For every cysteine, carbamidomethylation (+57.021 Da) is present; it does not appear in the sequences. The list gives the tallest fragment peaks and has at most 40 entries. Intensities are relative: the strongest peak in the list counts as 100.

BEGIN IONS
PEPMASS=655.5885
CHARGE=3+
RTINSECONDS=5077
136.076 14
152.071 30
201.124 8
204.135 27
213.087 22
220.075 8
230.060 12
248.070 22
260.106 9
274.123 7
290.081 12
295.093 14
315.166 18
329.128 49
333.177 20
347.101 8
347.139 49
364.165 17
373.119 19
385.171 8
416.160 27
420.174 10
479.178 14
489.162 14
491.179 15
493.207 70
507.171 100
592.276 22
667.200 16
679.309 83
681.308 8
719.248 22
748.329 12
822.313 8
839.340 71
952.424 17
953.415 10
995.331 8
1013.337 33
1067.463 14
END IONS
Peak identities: b4 507.171, y6 679.309, y7 839.340, y4 493.207, b3 347.139, b3-18 329.128, b8 1013.337, y2 204.135, b2 248.070, y5 592.276, y3 333.177, y3-18 315.166, y8 952.424, b4-18 489.162, immonium Y 136.076, a4 479.178, b2-18 230.060, internal CE 290.081, y7^2 420.174, internal VC 260.106, internal CEG 347.101, y7-17 822.313, b8-18 995.331, a2 220.075, internal LC 274.123
Proposed peptides:
  CSVCP(+15.99)DYDLCSVCEGK (weak)

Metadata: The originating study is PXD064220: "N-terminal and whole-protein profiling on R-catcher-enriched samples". The analysed material came from Homo sapiens. Experimental condition: material: cell line lysate, R-catcher-enriched proteins; treatment: R-catcher pull-down (N-terminal arginylation binder); extract: whole-protein tryptic digest, high-pH RPLC fractionated; fraction: high-pH fraction 04. The proteins had been digested by trypsin. Fragmentation was carried out by HCD, with Q Exactive as the instrument.